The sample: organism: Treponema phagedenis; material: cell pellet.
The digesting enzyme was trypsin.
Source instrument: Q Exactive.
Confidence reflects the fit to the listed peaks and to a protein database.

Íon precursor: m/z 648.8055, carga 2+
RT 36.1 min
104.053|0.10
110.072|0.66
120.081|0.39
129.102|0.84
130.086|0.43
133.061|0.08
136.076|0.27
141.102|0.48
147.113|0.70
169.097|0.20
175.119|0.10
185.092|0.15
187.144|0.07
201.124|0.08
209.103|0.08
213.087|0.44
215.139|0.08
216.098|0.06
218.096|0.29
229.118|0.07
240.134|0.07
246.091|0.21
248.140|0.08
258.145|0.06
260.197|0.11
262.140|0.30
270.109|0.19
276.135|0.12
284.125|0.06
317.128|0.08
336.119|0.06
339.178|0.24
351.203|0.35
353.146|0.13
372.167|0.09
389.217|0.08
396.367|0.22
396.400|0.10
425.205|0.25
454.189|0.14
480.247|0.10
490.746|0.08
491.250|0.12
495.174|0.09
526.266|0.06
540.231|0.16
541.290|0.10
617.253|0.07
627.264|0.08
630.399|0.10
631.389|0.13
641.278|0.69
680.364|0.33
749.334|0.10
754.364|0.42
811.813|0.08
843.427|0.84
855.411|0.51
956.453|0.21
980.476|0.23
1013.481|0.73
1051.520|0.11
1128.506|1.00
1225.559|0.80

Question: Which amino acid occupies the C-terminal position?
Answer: Lysine, i.e. K.

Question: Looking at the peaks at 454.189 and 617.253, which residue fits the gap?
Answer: The difference is 163.064, which corresponds to tyrosine (Y), residue mass 163.063.

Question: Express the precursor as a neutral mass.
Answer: 1295.596 Da, found by subtracting 1.00728 from the m/z and multiplying the difference by 2.

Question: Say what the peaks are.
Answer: immonium M (104.053), immonium H (110.072), immonium F (120.081), y1-H2O+ (129.102), y1-NH3+ (130.086), immonium Y (136.076), y1+ (147.113), a2+ (218.096), b2+ (246.091), b3+ (317.128), y3+ (351.203), internal AHY (372.167), b4+ (454.189), y4+ (480.247), y8++ (490.746), y9++ (526.266), b5+ (617.253), y6+ (680.364), y7+ (843.427), y8+ (980.476), y9+ (1051.520)

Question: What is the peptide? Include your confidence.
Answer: NMAHYTVEGFK
Assignment confidence: 99%
Other contenders: none close

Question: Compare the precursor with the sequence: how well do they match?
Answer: Theoretical m/z 648.8057; mass error -0.3 ppm.

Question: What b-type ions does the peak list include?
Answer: b2, b3, b4 and b5.